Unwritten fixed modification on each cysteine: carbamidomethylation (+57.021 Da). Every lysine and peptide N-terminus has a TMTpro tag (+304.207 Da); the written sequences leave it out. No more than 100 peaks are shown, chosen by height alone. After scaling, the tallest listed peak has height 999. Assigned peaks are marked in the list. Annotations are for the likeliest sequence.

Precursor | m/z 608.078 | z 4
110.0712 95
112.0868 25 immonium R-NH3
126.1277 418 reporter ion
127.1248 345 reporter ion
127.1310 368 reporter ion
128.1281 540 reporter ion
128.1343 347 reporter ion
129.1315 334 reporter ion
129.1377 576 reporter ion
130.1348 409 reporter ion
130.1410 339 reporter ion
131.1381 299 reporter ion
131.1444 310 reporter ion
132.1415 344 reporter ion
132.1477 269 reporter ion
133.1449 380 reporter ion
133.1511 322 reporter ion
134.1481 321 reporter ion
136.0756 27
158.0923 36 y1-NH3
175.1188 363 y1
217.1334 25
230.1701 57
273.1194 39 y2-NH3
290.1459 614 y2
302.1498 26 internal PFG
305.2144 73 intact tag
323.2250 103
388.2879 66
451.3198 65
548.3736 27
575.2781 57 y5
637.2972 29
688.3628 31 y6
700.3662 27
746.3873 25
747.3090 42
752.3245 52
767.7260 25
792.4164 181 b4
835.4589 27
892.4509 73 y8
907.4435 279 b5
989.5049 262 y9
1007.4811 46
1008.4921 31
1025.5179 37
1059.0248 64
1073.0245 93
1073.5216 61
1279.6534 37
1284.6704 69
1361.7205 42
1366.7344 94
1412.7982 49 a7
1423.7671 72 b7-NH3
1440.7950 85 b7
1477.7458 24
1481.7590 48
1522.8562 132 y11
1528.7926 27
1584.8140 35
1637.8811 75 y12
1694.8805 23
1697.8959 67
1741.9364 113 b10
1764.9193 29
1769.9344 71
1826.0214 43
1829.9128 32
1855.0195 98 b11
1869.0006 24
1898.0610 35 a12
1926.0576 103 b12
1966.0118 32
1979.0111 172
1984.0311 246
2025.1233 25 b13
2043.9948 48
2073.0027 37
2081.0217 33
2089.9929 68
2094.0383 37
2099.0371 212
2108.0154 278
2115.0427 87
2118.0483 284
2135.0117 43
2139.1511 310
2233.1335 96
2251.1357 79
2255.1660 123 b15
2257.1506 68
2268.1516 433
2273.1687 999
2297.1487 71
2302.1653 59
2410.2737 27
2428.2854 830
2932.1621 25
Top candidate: SREDDTKPFGLAVDDR [very high, 99%]
Mods: only the fixed ones
Molecular formula: C92[13C]14H171N25[15N]4O35
Theoretical neutral mass: 2428.2843 Da
Matched intensity: 59%
Backbone bonds with an ion: 10 of 15
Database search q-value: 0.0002
Protein: Ankyrin 3 (Ank3, A0ABK0M8U1)
Location: 3497-3512
Order taken from the database: S1-D4, T6-K7, F9-G10

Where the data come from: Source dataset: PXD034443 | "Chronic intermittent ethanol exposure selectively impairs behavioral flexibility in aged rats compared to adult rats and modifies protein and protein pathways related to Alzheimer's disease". The sample was obtained from Rattus norvegicus. Recorded for this sample: material: hippocampus; time: young adult (8 weeks old at start); tmt mix: ethanol gavage and water gavage rats; fraction: 21. Digestion of the proteins employed trypsin. The instrument used was Q Exactive HF.